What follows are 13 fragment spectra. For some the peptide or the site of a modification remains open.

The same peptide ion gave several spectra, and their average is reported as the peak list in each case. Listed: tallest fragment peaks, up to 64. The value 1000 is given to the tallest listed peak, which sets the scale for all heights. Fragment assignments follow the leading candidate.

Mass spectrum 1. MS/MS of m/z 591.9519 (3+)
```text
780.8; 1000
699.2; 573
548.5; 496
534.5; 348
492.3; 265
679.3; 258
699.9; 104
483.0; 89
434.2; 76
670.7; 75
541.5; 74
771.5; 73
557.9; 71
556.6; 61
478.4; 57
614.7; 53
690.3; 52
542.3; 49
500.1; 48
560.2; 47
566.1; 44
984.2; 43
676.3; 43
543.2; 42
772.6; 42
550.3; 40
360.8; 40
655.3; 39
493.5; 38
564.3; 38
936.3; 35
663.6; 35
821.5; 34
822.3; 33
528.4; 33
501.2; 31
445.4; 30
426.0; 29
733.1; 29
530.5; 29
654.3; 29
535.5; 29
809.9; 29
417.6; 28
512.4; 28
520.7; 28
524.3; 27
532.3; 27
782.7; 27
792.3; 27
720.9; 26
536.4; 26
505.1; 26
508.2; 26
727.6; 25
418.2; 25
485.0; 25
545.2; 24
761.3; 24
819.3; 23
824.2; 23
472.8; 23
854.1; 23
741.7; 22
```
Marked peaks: 434.2: y4 | 699.2: y13++ | 492.3: b9++ | 548.5: b10++ | 483.0: b9-H2O++
Proposed peptides: {"FTQHGPLAMLPM[+15.9949]SDGR": 0.50, "FTQHGPLAM[+15.9949]LPMSDGR": 0.25}
Too few site-determining ions to place the modification firmly.

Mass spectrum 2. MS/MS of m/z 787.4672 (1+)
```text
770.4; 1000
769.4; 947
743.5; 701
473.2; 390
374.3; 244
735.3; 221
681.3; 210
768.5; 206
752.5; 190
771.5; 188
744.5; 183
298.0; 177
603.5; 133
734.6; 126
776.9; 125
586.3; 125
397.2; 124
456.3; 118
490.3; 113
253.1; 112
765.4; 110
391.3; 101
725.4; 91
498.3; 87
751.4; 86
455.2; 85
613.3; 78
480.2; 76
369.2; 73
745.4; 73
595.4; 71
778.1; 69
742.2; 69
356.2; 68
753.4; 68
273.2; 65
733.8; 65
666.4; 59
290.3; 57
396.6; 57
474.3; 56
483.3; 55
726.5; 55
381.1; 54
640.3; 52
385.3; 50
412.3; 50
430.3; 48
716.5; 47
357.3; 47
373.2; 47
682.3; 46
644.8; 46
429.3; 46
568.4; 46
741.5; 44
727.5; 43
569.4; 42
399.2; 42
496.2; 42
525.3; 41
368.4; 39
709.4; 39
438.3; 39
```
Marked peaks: 391.3: y3 | 490.3: y4 | 603.5: y5 | 397.2: b4 | 498.3: b5 | 473.2: y4-NH3 | 769.4: p-H2O | 770.4: p-NH3 | 474.3: y4-NH3 isotope
Proposed peptides: {"ALIVTDR": 0.99}
Chemical formula: C34H62N10O11
Theoretical neutral mass: 786.4600 Da

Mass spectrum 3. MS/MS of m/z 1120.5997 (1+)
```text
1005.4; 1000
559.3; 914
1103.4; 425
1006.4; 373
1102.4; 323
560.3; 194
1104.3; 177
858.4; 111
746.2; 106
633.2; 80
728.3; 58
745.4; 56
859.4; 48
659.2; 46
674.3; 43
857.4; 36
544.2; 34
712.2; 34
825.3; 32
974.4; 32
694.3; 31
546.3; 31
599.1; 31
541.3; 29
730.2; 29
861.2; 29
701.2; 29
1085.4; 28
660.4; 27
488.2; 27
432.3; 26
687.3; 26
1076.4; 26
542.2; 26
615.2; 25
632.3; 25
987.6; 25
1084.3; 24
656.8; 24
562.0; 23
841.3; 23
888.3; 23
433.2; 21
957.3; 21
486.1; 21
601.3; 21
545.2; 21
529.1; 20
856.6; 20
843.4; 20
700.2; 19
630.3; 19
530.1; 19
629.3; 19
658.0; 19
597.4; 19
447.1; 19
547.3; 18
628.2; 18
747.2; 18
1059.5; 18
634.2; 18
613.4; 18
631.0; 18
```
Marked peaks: 559.3: y5 | 858.4: y8 | 1005.4: y9 | 746.2: b7 | 544.2: b5-H2O | 1102.4: p-H2O | 1103.4: p-NH3 | 560.3: y5 isotope | 747.2: b7 isotope | 859.4: y8 isotope | 1006.4: y9 isotope
Proposed peptides: {"DFIADAILSR": 0.99}
Chemical formula: C50H81N13O16
Theoretical neutral mass: 1119.5924 Da

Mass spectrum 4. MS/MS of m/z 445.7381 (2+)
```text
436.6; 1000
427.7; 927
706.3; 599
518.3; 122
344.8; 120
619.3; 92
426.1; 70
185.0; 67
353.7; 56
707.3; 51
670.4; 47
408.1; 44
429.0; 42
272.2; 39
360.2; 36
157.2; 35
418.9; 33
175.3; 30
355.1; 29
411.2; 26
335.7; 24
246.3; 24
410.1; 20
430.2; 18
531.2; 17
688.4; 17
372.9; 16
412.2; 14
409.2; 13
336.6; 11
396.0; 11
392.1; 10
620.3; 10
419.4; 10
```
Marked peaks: 246.3: y2 | 360.2: y3 | 518.3: y5 | 619.3: y6 | 706.3: y7 | 353.7: y7++ | 185.0: b2 | 272.2: b3 | 344.8: y7-H2O++ | 355.1: b4-H2O | 436.6: p-H2O++ | 620.3: y6 isotope | 707.3: y7 isotope
Proposed peptides: {"ALSTASNAR": 0.99}
Chemical formula: C35H63N13O14
Theoretical neutral mass: 889.4617 Da

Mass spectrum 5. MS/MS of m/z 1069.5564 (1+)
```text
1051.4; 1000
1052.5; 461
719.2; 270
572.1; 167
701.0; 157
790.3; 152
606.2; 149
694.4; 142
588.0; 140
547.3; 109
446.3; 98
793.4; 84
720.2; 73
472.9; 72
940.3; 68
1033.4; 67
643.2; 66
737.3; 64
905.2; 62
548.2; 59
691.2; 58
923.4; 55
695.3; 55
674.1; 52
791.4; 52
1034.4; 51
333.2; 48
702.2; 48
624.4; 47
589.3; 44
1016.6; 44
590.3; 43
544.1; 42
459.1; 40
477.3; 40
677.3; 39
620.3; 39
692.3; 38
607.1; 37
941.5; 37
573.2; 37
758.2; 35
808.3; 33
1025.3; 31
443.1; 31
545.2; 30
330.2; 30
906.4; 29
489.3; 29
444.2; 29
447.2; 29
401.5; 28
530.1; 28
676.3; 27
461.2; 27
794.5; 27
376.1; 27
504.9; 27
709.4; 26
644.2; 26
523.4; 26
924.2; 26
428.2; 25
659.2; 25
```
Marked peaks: 446.3: y4 | 547.3: y5 | 694.4: y6 | 793.4: y7 | 606.2: b5-H2O | 719.2: b6-H2O | 790.3: b7-H2O | 1051.4: p-H2O | 447.2: y4 isotope | 607.1: b5-H2O isotope | 695.3: y6 isotope | 720.2: b6-H2O isotope | 791.4: b7-H2O isotope | 794.5: y7 isotope
Proposed peptides: {"EFVFTIADK": 0.99}
Chemical formula: C51H76N10O15
Theoretical neutral mass: 1068.5492 Da

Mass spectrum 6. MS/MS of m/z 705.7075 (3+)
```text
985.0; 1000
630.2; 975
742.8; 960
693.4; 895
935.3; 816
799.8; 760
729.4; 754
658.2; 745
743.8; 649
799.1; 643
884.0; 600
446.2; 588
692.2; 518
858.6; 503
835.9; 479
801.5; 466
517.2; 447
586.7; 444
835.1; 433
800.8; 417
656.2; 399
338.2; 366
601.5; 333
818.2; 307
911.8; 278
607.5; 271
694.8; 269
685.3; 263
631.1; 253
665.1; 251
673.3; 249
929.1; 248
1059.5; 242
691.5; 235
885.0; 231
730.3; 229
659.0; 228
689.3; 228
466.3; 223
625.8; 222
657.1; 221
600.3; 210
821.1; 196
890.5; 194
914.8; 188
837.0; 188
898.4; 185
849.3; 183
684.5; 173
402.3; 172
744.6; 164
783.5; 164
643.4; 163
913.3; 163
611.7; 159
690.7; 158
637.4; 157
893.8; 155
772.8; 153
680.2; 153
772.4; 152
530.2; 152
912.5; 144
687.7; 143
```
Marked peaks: 517.2: y5 | 630.2: y6 | 729.4: y7 | 693.4: y14++ | 884.0: y18++ | 673.3: b7 | 658.2: b14++ | 799.8: b17++ | 935.3: b20++ | 985.0: b21++ | 783.5: y8-NH3 | 446.2: y4 or b5 | 835.9: y17++ or b18++ | 913.3: b10-H2O or y9 | 631.1: y6 isotope
Proposed peptides: {"GGYAPNLGSNAEALAVIAEAVK": 0.90}
Chemical formula: C93H151N25O31
Theoretical neutral mass: 2114.1008 Da

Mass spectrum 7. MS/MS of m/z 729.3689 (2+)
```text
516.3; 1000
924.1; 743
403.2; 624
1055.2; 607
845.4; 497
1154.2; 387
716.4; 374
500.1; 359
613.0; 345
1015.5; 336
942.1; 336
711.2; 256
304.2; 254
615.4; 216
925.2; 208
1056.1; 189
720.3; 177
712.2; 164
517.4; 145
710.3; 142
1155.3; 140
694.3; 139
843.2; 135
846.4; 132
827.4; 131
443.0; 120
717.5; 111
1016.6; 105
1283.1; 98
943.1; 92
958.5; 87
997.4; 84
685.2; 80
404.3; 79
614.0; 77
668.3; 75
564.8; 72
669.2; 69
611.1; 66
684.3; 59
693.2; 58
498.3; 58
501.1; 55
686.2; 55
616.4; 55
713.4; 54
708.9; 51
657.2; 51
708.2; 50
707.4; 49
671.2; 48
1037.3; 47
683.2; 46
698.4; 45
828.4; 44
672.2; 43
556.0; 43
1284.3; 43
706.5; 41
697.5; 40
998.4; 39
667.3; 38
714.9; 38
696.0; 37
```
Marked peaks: 304.2: y2 | 403.2: y3 | 516.3: y4 | 615.4: y5 | 716.4: y6 | 845.4: y7 | 958.5: y8 | 1015.5: y9 | 564.8: y10++ | 443.0: b4 | 500.1: b5 | 613.0: b6 | 843.2: b8 | 1055.2: b10 | 498.3: y4-H2O | 698.4: y6-H2O | 827.4: y7-H2O | 997.4: y9-H2O | 1037.3: b10-H2O | 720.3: p-H2O++ | 404.3: y3 isotope | 501.1: b5 isotope | 517.4: y4 isotope | 614.0: b6 isotope | 616.4: y5 isotope | 717.5: y6 isotope | 846.4: y7 isotope | 1016.6: y9 isotope | 1056.1: b10 isotope
Proposed peptides: {"C[+39.9949]ADLGLETVIVER": 0.99}
Theoretical neutral mass: 1456.7232 Da

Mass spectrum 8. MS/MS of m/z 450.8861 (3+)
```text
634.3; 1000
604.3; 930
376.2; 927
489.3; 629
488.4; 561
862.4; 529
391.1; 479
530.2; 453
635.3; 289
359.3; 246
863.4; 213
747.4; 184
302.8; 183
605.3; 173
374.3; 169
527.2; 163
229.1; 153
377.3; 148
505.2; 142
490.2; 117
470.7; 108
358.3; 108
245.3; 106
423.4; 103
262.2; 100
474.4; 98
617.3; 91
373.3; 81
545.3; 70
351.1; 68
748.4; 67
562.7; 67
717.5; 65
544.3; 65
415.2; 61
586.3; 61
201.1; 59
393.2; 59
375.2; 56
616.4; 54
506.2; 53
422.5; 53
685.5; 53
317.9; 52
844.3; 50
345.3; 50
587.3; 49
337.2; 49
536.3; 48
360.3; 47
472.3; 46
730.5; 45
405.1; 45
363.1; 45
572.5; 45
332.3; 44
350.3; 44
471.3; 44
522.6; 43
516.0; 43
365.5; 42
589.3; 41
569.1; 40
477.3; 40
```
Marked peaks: 262.2: y2 | 376.2: y3 | 489.3: y4 | 245.3: y4++ | 604.3: y5 | 302.8: y5++ | 717.5: y6 | 359.3: y6++ | 505.2: b4 | 634.3: b5 | 747.4: b6 | 374.3: b6++ | 862.4: b7 | 488.4: b8++ | 358.3: y3-H2O | 471.3: y4-H2O | 472.3: y4-NH3 | 586.3: y5-H2O | 617.3: b5-NH3 | 377.3: y3 isotope | 490.2: y4 isotope | 506.2: b4 isotope | 605.3: y5 isotope | 635.3: b5 isotope | 748.4: b6 isotope | 863.4: b7 isotope
Proposed peptides: {"FNGWELDINSR": 0.99}
Chemical formula: C60H87N17O19
Theoretical neutral mass: 1349.6364 Da

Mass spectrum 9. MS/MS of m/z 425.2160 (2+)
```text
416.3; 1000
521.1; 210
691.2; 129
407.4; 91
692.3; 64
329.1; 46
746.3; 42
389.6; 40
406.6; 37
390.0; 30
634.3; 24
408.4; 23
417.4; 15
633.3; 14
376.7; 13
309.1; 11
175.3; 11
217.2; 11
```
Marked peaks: 407.4: y3 | 521.1: y4 | 634.3: y5 | 691.2: y6 | 389.6: y7++ | 329.1: b4 | 416.3: p-H2O++ | 408.4: y3 isotope | 692.3: y6 isotope
Proposed peptides: {"ASGINMTR": 0.99}
Chemical formula: C33H60N12O12S
Theoretical neutral mass: 848.4174 Da

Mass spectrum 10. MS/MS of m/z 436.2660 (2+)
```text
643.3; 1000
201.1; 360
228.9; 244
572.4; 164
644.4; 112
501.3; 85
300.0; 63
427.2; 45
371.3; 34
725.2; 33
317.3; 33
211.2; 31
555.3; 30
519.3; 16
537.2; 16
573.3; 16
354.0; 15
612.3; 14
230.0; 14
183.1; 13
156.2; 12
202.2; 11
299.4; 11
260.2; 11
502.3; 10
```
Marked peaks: 260.2: y2 | 317.3: y3 | 501.3: y5 | 572.4: y6 | 643.3: y7 | 228.9: b2 | 300.0: b3 | 371.3: b4 | 725.2: b8 | 211.2: b2-H2O | 201.1: a2 | 427.2: p-H2O++ | 502.3: y5 isotope | 573.3: y6 isotope | 644.4: y7 isotope
Proposed peptides: {"DIAAAIGLK": 0.99}
Chemical formula: C39H70N10O12
Theoretical neutral mass: 870.5175 Da

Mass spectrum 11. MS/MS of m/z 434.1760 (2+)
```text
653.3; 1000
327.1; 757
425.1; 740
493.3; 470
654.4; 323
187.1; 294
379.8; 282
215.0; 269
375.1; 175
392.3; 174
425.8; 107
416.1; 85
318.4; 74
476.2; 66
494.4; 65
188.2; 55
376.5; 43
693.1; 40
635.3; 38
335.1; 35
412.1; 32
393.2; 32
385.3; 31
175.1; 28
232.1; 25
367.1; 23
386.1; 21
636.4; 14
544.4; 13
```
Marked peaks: 175.1: y1 | 335.1: y2 | 392.3: y3 | 493.3: y4 | 653.3: y5 | 327.1: y5++ | 215.0: b2 | 375.1: b3 | 693.1: b6 | 635.3: y5-H2O | 187.1: a2 | 425.1: p-H2O++ | 393.2: y3 isotope | 494.4: y4 isotope | 636.4: y5-H2O isotope | 654.4: y5 isotope
Proposed peptides: {"DVC[+57.0215]TGC[+57.0215]R": 0.99}
Chemical formula: C31H54N12O13S2
Theoretical neutral mass: 866.3375 Da

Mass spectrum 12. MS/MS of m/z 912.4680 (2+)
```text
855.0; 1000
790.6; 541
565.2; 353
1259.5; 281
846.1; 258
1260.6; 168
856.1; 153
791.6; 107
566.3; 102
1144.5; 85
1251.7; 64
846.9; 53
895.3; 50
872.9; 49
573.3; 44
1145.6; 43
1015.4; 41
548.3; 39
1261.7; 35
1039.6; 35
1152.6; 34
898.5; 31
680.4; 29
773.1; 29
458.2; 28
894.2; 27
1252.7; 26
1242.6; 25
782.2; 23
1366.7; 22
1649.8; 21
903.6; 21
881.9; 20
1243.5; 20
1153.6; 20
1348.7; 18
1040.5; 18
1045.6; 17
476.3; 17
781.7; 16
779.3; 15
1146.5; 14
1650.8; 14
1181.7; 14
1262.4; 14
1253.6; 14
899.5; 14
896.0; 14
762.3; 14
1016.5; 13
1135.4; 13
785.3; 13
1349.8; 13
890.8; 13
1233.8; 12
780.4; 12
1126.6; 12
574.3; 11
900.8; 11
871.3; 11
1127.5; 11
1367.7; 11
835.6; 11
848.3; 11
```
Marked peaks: 565.2: y4 | 680.4: y5 | 1039.6: y8 | 1152.6: y9 | 1251.7: y10 | 1366.7: y11 | 790.6: y13++ | 855.0: y14++ | 458.2: b4 | 573.3: b5 | 898.5: b8 | 1144.5: b10 | 1259.5: b11 | 1649.8: b14 | 548.3: y4-NH3 | 846.1: y14-H2O++ | 1242.6: b11-NH3 | 903.6: p-H2O++ | 566.3: y4 isotope | 574.3: b5 isotope | 899.5: b8 isotope | 1040.5: y8 isotope | 1145.6: b10 isotope | 1153.6: y9 isotope | 1243.5: b11-NH3 isotope | 1252.7: y10 isotope | 1260.6: b11 isotope | 1367.7: y11 isotope | 1650.8: b14 isotope
Proposed peptides: {"DEGRDVLLFVDNIYR": 0.99}
Chemical formula: C81H126N22O26
Theoretical neutral mass: 1822.9214 Da

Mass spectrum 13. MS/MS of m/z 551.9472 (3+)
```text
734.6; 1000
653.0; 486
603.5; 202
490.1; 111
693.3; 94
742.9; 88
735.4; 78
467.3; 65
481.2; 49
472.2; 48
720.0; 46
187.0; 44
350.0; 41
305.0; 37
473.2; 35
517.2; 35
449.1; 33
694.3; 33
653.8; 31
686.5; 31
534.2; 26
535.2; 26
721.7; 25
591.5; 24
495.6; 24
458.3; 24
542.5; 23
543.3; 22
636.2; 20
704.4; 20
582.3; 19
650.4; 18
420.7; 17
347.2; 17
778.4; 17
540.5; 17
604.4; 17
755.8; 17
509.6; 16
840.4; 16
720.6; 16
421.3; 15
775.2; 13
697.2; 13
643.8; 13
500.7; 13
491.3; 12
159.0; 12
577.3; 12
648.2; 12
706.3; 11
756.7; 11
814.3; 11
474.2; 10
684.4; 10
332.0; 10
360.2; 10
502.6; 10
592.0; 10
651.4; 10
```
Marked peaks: 636.2: y5 | 693.3: y6 | 603.5: y10++ | 653.0: y11++ | 734.6: y12++ | 490.1: y12+++ | 187.0: b2 | 350.0: b3 | 449.1: b4 | 481.2: b8++ | 472.2: b8-H2O++ | 694.3: y6 isotope
Proposed peptides: {"DAYVDHLFGYINVK": 0.99}
Chemical formula: C78H112N18O22
Theoretical neutral mass: 1652.8199 Da

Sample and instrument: In terms of species, the sample is from Escherichia coli. The fragmentation method was CID. The fragment scans are low resolution (about ±0.5 m/z).